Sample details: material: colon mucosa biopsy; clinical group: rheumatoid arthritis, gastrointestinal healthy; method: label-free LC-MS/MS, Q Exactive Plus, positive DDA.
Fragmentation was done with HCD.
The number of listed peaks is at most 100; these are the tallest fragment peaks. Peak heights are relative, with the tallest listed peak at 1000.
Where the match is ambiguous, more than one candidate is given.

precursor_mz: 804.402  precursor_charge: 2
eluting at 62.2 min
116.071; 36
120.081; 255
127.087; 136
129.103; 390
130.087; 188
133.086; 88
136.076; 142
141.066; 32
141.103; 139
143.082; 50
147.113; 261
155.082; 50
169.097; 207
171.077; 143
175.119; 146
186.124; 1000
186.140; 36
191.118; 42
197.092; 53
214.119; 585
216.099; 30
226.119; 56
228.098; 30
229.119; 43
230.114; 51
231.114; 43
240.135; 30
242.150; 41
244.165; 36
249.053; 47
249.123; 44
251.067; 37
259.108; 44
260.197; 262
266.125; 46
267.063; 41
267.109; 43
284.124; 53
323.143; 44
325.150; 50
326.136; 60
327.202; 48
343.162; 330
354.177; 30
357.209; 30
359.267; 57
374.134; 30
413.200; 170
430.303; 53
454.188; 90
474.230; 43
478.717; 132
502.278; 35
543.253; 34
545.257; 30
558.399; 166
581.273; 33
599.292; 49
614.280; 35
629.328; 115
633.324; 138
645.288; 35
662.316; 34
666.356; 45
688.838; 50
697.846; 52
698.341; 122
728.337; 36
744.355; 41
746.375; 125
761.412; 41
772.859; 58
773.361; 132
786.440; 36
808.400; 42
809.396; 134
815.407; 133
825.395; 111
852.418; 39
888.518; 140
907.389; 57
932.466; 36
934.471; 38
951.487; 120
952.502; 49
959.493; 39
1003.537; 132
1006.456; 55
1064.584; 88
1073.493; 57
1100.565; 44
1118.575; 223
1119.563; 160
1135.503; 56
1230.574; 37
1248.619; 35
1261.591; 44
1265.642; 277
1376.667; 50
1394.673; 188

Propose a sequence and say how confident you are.
NVEFDDSQDKAVLK, 99%

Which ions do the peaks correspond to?
147.113 is y1 | 260.197 is y2 | 359.267 is y3 | 430.303 is y4 | 558.399 is y5 | 888.518 is y8 | 1003.537 is y9 | 502.278 is y9++ | 1118.575 is y10 | 1265.642 is y11 | 633.324 is y11++ | 1394.673 is y12 | 697.846 is y12++ | 214.119 is b2 | 343.162 is b3 | 129.103 is y1-H2O | 130.087 is y1-NH3 | 1100.565 is y10-H2O | 1248.619 is y11-NH3 | 1376.667 is y12-H2O | 688.838 is y12-H2O++ | 197.092 is b2-NH3 | 325.150 is b3-H2O | 326.136 is b3-NH3 | 186.124 is a2 | 216.099 is internal SQ | 229.119 is internal VE | 120.081 is immonium F

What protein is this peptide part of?
Carbonic anhydrase 2 (CA2, P00918), residues 67 to 80.

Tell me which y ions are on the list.
y1, y2, y3, y4, y5, y8, y9, y10, y11 and y12.

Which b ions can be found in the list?
b2 and b3.

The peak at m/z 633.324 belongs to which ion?
m/z 633.324: y11++, the last 11 residues (FDDSQDKAVLK), charge 2+.